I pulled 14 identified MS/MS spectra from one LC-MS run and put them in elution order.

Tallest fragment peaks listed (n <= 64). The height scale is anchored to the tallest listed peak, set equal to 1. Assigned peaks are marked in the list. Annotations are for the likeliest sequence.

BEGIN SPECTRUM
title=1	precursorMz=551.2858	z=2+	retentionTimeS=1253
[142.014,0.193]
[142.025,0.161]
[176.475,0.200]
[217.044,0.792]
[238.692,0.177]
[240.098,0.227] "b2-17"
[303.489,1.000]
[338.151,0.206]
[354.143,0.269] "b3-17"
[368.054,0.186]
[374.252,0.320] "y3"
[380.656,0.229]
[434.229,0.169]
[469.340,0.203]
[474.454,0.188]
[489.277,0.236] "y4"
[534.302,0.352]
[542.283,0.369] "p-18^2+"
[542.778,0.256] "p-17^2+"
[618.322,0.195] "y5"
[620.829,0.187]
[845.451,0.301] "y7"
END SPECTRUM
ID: QQNLEDARK
Reliability: 99%
Species: Drosophila melanogaster

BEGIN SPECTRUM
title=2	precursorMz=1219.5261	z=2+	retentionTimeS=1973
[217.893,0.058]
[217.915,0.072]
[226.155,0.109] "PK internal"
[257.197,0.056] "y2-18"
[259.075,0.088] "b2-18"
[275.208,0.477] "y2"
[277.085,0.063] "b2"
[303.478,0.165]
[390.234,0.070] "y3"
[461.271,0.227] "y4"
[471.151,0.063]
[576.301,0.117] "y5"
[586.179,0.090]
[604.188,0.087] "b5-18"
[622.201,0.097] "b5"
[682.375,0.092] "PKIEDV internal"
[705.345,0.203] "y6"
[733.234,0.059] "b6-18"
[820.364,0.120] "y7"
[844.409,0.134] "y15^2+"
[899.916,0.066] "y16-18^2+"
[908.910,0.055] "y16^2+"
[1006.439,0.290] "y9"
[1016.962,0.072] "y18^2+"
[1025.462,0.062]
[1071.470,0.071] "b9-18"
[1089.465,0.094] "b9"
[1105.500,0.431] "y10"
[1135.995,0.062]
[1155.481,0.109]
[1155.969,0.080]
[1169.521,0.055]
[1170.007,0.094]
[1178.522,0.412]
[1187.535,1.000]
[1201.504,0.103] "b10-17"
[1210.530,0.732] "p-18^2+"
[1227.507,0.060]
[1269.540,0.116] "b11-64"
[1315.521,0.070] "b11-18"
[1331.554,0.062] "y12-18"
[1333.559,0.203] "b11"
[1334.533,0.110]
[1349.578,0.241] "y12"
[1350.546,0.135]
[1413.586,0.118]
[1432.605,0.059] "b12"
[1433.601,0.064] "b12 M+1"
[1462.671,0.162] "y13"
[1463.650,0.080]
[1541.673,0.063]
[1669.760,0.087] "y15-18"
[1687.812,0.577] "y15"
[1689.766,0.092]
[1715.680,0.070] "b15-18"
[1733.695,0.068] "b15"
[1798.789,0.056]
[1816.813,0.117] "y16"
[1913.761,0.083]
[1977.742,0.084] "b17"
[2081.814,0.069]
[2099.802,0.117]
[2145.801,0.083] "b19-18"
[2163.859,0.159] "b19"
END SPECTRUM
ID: EM(+15.99)ETDEPKIEDVGEDEDADKK
Reliability: 99%
Species: Drosophila melanogaster

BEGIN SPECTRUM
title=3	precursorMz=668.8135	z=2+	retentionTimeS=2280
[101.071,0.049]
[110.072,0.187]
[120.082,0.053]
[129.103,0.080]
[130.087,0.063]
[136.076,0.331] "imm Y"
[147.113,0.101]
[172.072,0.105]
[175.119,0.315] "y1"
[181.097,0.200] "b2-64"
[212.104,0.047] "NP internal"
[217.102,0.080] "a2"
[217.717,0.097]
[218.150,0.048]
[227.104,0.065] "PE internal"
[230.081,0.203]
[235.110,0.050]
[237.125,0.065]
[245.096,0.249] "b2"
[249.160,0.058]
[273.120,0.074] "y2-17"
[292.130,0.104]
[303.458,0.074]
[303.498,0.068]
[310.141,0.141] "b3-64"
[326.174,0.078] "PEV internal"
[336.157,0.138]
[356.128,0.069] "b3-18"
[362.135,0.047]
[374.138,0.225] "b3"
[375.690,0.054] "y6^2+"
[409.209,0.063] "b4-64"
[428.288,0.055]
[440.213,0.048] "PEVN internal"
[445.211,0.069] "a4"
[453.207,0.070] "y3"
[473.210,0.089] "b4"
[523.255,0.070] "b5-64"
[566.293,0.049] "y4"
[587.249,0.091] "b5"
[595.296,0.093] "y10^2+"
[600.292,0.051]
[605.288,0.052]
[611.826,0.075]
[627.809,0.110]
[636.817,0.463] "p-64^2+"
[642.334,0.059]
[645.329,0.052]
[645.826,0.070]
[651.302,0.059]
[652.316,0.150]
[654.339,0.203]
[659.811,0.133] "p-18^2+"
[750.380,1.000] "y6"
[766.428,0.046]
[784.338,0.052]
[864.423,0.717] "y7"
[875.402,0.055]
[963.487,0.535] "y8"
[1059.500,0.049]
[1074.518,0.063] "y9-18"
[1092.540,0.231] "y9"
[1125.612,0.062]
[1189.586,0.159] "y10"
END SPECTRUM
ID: M(+15.99)PEVNPSLYDR
Reliability: 99%

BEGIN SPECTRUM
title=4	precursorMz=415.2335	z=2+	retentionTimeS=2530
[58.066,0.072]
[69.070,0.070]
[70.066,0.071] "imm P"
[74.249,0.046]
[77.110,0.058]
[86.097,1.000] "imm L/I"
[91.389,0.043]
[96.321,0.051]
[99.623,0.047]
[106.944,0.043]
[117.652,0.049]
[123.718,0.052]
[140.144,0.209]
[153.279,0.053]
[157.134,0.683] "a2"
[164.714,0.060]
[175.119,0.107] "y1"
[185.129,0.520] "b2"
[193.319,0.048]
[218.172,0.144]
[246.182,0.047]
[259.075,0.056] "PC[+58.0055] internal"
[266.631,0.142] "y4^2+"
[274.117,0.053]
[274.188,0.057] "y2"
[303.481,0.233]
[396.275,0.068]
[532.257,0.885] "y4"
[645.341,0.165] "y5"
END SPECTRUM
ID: AIIPC[+58.0055]VR
Reliability: 90%

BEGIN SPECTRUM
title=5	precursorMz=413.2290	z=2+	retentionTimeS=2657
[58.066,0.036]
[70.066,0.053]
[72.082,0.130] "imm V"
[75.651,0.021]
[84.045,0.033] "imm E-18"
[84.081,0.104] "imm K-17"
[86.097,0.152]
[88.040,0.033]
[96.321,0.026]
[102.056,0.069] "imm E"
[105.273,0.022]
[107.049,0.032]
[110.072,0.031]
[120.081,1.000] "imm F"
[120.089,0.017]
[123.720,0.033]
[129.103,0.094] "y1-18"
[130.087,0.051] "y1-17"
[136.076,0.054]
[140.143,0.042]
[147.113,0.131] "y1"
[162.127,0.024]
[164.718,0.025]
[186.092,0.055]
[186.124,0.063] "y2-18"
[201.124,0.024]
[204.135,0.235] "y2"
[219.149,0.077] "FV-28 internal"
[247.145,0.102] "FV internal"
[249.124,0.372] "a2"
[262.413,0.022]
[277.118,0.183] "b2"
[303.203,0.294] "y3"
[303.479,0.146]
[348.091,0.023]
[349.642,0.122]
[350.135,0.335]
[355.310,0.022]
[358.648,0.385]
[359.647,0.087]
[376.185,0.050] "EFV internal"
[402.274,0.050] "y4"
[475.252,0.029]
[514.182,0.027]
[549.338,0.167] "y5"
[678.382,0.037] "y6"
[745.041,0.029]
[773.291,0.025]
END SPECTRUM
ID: FEFVVGK
Reliability: 99%
Species: Drosophila melanogaster

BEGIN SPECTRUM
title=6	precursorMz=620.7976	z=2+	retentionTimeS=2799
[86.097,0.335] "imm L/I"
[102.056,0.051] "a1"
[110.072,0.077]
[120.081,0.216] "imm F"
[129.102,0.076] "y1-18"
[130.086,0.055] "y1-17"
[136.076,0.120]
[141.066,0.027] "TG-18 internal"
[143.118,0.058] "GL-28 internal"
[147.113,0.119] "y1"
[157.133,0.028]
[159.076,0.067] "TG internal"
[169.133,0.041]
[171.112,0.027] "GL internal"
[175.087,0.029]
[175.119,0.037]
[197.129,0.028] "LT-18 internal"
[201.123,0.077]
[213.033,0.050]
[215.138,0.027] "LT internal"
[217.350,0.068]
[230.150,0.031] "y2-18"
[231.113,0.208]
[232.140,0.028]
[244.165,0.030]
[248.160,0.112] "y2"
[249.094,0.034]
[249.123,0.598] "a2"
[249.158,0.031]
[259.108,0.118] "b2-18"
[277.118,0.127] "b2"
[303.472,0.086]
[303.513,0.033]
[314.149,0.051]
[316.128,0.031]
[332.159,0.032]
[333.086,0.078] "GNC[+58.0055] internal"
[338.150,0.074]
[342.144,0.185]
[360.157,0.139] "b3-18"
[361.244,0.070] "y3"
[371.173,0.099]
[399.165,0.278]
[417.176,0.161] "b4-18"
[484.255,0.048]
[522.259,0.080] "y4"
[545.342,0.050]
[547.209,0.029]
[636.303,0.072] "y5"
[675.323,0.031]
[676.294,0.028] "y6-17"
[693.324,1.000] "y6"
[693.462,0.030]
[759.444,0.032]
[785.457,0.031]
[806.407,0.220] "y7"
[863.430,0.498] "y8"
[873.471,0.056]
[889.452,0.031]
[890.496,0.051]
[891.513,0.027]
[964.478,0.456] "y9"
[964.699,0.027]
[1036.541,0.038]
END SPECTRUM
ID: EFTGLGNC[+58.0055]LTK
Reliability: 90%
Species: Drosophila melanogaster

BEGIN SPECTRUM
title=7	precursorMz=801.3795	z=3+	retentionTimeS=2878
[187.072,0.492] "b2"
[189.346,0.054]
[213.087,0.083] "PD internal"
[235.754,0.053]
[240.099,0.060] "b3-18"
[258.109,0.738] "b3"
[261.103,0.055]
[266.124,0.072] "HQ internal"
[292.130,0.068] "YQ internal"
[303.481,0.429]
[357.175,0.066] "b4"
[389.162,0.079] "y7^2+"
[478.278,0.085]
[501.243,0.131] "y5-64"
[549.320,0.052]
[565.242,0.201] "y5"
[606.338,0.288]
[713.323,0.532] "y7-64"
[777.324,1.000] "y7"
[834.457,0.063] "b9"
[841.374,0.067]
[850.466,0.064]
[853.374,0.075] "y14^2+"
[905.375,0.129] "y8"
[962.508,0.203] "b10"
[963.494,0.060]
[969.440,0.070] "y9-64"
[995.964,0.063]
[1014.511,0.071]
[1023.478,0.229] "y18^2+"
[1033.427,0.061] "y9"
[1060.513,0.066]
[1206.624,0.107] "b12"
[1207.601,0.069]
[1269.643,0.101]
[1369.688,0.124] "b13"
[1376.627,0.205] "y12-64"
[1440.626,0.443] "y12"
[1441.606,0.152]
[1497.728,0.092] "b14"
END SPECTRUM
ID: DAAVGGIIHQPFYQQPDGEM(+15.99)GR
Reliability: 99%
Species: Drosophila melanogaster

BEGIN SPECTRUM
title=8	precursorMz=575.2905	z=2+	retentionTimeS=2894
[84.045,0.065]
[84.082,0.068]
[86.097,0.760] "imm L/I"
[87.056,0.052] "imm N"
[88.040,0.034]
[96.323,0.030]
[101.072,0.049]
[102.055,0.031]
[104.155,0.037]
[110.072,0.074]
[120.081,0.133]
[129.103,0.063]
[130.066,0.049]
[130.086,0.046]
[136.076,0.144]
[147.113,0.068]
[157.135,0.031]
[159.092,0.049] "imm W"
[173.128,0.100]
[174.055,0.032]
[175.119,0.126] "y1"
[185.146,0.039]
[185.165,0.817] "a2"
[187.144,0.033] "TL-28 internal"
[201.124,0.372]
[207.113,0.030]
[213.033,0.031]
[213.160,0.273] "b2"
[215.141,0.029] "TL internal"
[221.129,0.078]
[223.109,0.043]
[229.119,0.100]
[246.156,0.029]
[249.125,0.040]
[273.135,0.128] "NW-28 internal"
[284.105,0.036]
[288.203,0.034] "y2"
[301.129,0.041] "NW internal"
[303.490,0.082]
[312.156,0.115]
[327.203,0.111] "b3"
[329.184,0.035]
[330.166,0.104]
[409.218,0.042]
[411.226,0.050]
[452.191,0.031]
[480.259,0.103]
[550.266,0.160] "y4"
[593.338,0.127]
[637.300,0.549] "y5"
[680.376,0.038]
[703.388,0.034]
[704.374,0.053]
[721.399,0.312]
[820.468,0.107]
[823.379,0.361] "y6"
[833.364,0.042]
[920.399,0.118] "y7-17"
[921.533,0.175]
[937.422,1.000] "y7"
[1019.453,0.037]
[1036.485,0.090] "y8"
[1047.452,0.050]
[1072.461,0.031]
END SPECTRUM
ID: LVNWSC[+58.0055]TLR
Reliability: 90%

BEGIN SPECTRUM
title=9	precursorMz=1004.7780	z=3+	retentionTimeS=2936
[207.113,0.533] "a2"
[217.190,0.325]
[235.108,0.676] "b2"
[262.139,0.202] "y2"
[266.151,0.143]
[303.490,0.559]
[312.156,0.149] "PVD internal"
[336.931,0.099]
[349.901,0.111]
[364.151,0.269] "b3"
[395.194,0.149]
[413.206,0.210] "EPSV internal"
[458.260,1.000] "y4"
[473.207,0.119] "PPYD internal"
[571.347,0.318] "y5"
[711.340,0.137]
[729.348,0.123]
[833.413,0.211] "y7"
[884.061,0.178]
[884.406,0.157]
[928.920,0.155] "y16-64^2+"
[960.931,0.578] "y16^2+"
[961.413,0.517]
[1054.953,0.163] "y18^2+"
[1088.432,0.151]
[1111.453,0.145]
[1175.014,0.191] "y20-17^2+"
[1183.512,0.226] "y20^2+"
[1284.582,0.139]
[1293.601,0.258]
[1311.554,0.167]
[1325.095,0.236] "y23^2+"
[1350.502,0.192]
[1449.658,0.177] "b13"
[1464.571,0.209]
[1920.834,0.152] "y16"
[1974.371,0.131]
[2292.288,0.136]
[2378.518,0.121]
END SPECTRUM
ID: YAEPSVEQTSPPYDHSFEDM(+15.99)DLPVDK
Reliability: 90%
Species: Drosophila melanogaster

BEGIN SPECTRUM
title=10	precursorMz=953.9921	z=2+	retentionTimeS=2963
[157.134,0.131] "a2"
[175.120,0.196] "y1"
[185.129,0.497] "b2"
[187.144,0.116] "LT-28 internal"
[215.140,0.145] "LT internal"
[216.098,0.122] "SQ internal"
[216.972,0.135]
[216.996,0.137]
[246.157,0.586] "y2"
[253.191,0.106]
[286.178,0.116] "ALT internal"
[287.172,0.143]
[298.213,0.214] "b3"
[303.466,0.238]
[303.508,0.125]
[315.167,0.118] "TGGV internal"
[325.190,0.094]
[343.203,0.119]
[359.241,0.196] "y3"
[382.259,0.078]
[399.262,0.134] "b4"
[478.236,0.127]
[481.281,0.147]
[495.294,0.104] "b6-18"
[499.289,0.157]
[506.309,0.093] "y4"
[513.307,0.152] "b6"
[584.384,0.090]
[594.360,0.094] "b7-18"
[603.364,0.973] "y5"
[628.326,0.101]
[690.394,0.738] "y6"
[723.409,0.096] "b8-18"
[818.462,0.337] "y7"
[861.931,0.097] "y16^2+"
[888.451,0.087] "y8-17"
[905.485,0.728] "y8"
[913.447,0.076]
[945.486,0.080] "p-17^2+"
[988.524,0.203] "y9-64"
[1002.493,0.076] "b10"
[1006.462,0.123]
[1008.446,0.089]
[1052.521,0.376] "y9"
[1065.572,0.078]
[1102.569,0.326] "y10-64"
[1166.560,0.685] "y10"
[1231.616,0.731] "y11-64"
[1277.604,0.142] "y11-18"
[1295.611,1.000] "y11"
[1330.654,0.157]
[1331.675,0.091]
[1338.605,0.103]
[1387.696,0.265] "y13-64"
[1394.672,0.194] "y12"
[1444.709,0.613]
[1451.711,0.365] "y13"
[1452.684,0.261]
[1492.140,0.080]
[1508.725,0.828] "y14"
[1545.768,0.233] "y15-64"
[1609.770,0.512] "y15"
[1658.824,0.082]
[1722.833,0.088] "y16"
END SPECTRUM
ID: IALTGGVENM(+15.99)SQSPFIAR
Reliability: 99%
Species: Drosophila melanogaster

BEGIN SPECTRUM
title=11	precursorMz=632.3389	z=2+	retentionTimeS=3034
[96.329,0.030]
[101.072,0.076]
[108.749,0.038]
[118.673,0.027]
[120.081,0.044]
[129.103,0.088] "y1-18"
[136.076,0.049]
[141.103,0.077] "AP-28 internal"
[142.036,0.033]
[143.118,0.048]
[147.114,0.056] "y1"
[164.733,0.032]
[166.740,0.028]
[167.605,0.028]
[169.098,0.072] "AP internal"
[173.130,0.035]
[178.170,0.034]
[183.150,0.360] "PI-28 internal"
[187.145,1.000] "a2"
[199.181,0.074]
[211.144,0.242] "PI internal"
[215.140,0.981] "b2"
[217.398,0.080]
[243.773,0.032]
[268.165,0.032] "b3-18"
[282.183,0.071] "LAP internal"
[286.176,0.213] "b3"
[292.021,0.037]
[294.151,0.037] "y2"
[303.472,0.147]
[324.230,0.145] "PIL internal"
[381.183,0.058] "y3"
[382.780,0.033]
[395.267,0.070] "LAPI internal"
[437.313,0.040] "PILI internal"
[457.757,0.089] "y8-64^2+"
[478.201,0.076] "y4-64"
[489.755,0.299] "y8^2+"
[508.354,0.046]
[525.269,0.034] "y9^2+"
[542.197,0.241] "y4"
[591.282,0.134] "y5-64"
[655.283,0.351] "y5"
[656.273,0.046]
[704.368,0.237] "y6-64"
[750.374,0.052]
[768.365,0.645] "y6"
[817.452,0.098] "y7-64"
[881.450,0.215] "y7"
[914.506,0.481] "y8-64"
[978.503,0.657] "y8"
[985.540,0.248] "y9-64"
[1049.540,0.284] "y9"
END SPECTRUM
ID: TLAPILIC[+58.0055]SM[+15.9949]K
Reliability: 90%
Species: Drosophila melanogaster

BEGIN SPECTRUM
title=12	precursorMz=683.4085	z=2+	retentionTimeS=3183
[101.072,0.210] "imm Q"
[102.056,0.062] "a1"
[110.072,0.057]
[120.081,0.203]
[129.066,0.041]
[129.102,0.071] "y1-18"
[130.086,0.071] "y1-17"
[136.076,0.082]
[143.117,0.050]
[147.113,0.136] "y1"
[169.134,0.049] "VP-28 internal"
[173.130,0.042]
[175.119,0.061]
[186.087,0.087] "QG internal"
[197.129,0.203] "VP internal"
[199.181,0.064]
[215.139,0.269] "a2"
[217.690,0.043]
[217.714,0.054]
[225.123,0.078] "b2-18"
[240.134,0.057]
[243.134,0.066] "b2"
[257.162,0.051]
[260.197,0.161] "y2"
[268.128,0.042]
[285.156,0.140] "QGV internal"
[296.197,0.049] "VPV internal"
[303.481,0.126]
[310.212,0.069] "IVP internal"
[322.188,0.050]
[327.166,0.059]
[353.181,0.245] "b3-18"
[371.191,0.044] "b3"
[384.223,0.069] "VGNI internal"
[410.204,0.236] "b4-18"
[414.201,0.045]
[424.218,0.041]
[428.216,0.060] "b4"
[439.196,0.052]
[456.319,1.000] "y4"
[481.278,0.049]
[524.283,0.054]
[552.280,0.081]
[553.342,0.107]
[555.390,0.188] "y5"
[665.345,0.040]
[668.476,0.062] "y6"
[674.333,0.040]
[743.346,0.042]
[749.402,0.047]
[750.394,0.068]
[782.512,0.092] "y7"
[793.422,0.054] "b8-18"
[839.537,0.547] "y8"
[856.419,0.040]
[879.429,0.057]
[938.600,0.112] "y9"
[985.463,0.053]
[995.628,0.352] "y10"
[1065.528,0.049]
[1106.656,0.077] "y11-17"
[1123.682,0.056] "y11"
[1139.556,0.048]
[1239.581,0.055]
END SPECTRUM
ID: EIQGVGNIVPVIK
Reliability: 99%
Species: Drosophila melanogaster

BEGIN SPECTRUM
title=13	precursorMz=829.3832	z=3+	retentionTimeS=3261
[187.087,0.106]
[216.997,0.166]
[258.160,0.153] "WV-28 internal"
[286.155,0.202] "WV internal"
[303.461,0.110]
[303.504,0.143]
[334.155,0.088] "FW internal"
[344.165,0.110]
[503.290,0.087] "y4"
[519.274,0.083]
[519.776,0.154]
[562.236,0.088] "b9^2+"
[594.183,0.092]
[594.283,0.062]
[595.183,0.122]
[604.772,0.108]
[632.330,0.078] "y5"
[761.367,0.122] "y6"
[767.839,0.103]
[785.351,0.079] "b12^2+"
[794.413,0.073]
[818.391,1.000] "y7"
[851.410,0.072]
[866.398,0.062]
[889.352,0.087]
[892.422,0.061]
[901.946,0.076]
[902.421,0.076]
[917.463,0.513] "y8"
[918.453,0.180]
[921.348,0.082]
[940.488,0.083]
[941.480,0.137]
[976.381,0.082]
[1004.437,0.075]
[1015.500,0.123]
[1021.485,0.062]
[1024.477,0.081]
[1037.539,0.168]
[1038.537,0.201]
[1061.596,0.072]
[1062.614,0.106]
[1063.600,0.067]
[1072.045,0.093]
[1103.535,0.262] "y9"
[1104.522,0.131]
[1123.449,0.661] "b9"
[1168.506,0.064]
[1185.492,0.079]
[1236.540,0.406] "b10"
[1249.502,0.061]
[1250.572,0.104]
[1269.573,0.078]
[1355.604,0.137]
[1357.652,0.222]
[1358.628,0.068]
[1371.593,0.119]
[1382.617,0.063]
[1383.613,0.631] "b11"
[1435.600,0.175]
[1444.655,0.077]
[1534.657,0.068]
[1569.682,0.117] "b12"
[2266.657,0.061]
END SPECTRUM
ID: FSEERTEEDIFWVGEEEQVK
Reliability: 90%
Species: Drosophila melanogaster

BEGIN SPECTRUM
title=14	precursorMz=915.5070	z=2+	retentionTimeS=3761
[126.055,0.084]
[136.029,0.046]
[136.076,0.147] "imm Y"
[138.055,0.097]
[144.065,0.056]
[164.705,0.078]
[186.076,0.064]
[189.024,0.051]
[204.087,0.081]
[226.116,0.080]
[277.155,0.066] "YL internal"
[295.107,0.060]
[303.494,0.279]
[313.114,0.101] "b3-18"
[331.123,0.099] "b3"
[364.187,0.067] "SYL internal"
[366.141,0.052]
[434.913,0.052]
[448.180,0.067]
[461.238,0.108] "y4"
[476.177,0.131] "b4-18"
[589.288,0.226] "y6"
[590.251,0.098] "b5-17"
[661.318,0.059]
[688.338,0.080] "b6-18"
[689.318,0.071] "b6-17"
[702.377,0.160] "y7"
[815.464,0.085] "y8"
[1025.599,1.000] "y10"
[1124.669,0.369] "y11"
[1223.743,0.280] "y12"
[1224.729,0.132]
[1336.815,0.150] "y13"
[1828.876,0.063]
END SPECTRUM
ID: ENSYLVVPLILGAGEQK
Reliability: 99%

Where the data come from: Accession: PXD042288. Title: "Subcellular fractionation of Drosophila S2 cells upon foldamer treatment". This sample is of Drosophila melanogaster origin. The study examines how synthetic foldamers that mimic double-stranded DNA affect the chromatin-bound proteome, with a focus on interference with the origin recognition complex. Drosophila cells were grown with 10 µM foldamer or without foldamer for 48 h, then separated into subcellular fractions for proteomic comparison. Recorded for this sample: material: cultured cells; medium: Schneider's Drosophila medium; time: 48 h. Digestion protease: trypsin. Precursors were fragmented using HCD; instrument: Q Exactive HF.